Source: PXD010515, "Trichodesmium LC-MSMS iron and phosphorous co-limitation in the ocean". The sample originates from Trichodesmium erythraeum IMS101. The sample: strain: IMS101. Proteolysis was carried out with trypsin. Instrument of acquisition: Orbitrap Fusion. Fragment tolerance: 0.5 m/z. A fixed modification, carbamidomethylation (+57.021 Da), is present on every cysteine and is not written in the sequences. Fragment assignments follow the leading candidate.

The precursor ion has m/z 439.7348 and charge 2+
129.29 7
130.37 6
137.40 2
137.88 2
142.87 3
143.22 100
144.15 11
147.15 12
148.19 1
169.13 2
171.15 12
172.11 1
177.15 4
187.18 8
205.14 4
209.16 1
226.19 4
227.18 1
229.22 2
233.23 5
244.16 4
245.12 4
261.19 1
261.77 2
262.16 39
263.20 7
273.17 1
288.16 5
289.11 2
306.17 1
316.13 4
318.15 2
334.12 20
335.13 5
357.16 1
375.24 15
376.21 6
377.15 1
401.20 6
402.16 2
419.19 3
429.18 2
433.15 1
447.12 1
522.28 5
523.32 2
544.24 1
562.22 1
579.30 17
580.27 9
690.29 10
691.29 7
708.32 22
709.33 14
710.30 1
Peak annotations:
a2 143.22
y1 147.15
b2 171.15
y2-H2O 244.16
y2 262.16
y3 375.24
y4 522.28
y4 isotope 523.32
y5 579.30
y6-H2O 690.29
y6 708.32
Possible identities: {"GIEGFIDK": 0.99}
Molecular formula: C40H63N9O13 | Mass error: +0.6 ppm | Intensity explained: 57% | Bonds covered: 6 of 7 | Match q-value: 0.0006 | Protein's organism: Trichodesmium erythraeum | Order not fixed by the main ion series: G1-I2